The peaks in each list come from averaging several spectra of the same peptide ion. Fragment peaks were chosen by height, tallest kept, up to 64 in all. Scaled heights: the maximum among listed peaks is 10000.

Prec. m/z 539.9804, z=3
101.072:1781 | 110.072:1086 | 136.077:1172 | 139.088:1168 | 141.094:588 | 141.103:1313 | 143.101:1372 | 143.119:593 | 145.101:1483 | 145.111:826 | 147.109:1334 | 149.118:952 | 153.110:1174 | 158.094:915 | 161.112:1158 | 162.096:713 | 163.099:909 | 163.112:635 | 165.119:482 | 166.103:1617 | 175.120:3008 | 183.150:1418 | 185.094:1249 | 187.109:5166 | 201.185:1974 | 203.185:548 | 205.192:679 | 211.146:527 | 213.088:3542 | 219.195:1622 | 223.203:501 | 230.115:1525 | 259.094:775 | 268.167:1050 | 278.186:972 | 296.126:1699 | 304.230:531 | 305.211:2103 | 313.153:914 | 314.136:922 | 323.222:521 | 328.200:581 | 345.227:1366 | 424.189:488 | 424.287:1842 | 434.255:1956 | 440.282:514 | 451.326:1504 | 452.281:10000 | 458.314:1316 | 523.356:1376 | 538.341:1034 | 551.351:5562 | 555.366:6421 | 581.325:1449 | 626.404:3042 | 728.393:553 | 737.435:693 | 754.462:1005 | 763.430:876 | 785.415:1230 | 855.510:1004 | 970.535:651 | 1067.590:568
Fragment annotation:
| m/z | ion |
|---|---|
| 101.072 | imm Q |
| 158.094 | y(1)-NH3 |
| 175.120 | y(1) |
| 183.150 | int(PL-CO) |
| 185.094 | int(PD-CO) |
| 211.146 | int(PL) |
| 213.088 | int(PD) |
| 230.115 | int(TQ) |
| 268.167 | int(PLG) |
| 278.186 | y(5)++ |
| 296.126 | int(PDT-H2O) |
| 305.211 | intact tag |
| 314.136 | int(PDT) |
| 328.200 | y(3)-NH3 |
| 345.227 | y(3) |
| 424.287 | a(1) |
| 452.281 | b(1) |
| 458.314 | y(4) |
| 523.356 | a(2) |
| 538.341 | y(5)-NH3 |
| 551.351 | b(2) |
| 555.366 | y(5) |
| 626.404 | y(6) |
| 737.435 | y(7)-NH3 |
| 754.462 | y(7) |
| 763.430 | b(4) |
| 855.510 | y(8) |
| 970.535 | y(9) |
| 1067.590 | y(10) |
Call: [iTRAQ8plex]-FVPDTQAPLGIR [99%]
Mods: an iTRAQ 8-plex tag on the N-terminus; Molecular formula: C67[13C]7H120N19[15N]O20; Intensity explained: 60%; Cleavages seen: 10 of 11; From protein: Phenylalanine--tRNA ligase beta subunit (pheT, P07395); Location: 576-587; Taxon: Escherichia coli

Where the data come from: The sample analysed here came from Escherichia coli. The fragmentation method was HCD.